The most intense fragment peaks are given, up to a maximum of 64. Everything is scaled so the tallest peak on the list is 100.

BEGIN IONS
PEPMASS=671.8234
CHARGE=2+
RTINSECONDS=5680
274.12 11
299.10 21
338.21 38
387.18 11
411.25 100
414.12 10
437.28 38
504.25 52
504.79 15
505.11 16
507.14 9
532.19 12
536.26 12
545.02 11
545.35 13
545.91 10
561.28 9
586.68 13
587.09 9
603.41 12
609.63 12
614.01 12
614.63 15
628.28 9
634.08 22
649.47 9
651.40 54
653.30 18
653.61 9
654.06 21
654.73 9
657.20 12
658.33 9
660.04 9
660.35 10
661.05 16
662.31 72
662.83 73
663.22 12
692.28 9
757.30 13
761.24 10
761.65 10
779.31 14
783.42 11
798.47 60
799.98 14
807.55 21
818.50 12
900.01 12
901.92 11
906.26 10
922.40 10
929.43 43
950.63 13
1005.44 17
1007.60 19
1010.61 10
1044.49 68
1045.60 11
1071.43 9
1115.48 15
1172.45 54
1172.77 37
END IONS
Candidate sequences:
1) AVGADMFDVVYR, probability 99%
Mods: none
Monoisotopic mass: 1341.6387 Da
Precursor error: -4.8 ppm
Share of listed intensity explained: 41%
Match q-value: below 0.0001
Protein: Oxidoreductase FAD/NAD(P)-binding domain-containing protein (AB1Y20_013074, A0AB34IMJ9)
Position in protein: 88-99
Organism: Prymnesium parvum
Stretches of unproven order: A1-V2, Y11-R12
What each peak is: b4+ at 299.10, y2+ at 338.21, b5+ at 414.12, y3+ at 437.28, y4+ at 536.26, b6+ at 545.35, y5+ at 651.40, precursor-H2O++ at 662.83, b7+ at 692.28, a8+ at 779.31, y6+ at 798.47, y7+ at 929.43, b10+ at 1005.44, y8+ at 1044.49, y8+ isotope at 1045.60, y9+ at 1115.48, y10+ at 1172.45

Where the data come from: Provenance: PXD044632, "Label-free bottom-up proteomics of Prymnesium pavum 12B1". The specimen is from Prymnesium parvum. The sample: strain: 12B1; material: lyophilized cell pellet; extract: tryptic peptides (urea/SDS lysate). The peptides result from digestion with trypsin. These are CID spectra acquired on Orbitrap Fusion. The fragment scans are low resolution (about ±0.5 m/z).